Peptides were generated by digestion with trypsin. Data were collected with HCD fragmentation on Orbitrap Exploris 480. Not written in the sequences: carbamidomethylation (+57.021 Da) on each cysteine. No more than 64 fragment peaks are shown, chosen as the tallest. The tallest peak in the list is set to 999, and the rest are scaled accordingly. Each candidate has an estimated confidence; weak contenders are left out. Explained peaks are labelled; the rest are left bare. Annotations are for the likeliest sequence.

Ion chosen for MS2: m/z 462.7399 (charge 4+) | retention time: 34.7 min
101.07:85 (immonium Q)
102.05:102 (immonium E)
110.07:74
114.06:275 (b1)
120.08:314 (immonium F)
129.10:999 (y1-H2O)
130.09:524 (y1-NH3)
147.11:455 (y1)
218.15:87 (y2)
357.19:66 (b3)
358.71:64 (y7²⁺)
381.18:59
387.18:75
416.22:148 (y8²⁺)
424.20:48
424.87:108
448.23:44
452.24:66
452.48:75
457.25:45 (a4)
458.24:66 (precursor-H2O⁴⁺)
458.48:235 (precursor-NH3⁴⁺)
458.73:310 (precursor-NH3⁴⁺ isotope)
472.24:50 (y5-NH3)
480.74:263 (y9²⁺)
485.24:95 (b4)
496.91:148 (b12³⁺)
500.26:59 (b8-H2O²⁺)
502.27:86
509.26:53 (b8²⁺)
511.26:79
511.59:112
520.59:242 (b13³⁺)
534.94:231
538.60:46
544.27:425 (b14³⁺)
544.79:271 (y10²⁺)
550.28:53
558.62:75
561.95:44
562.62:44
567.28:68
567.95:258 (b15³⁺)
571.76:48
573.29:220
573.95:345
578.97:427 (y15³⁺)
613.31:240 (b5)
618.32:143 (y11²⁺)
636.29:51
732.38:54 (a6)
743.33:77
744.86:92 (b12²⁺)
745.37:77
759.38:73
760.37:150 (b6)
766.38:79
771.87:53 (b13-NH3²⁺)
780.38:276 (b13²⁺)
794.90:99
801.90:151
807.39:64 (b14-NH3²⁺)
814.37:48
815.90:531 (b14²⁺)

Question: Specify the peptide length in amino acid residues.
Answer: 16 amino acid residues.

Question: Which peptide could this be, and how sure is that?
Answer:
* (+42.01)-ASRQQFKEDRAEAAAK (almost certain, 99%)

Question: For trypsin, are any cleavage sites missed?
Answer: Yes; the enzyme missed 3, after R3, K7 and R10.

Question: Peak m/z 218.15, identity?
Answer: The peak at m/z 218.15 comes from y2, that is, the last 2 residues (AK), charge 1+.

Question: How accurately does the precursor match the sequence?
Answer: Against the calculated m/z of 462.7394, the error is +1.0 ppm.

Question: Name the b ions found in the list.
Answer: b1, b3, b4, b5, b6, b8, b12, b13, b14 and b15.